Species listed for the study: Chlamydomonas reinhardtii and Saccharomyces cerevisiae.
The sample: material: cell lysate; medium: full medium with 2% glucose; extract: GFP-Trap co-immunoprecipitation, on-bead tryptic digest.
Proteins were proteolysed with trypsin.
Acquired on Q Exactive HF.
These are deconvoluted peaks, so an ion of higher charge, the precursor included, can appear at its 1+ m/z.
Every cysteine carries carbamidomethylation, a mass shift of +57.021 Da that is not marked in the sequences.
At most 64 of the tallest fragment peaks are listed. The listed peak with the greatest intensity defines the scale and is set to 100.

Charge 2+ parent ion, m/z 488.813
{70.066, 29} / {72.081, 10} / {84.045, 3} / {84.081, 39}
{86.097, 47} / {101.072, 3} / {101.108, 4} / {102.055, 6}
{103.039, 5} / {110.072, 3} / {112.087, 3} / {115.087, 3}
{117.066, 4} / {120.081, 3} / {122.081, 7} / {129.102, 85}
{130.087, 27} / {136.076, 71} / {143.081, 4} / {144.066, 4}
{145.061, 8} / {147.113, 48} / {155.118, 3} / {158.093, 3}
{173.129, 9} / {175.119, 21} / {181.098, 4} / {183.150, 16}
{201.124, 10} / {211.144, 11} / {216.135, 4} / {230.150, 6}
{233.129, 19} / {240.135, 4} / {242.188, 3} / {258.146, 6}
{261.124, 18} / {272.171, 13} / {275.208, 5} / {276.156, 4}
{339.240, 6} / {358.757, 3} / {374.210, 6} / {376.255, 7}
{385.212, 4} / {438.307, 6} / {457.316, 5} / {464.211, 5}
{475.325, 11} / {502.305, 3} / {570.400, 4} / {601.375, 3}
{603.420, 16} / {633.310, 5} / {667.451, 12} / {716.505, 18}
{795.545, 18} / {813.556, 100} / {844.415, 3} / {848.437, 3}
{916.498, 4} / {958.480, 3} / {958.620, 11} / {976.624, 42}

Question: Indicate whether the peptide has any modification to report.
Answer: Modifications to report: none.

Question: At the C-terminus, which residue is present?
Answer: Lysine (K).

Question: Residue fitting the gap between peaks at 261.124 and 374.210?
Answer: The gap comes to 113.086. The residue that fits is leucine or isoleucine (L/I), residue mass 113.084.

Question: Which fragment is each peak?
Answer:
147.113	y1 +K
275.208	y2 +K
376.255	y3 +T
475.325	y4 +V
603.420	y5 +K
716.505	y6 +L
358.757	y6 2+
813.556	y7 +P
261.124	b2 +YP
374.210	b3 +L
502.305	b4 +K
601.375	b5 +V
129.102	y1-H2O
130.087	y1-NH3
457.316	y4-H2O
795.545	y7-H2O
233.129	a2
976.624	p
173.129	internal VT-CO
183.150	internal PL-CO
201.124	internal VT
211.144	internal PL
230.150	internal TK
242.188	internal LK
339.240	internal PLK
438.307	internal PLKV
667.451	internal PLKVTK
70.066	immonium P
72.081	immonium V
84.081	immonium K-NH3
86.097	immonium L/I
101.108	immonium K
136.076	immonium Y

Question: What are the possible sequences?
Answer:
1. YPLKVTKK - 0.99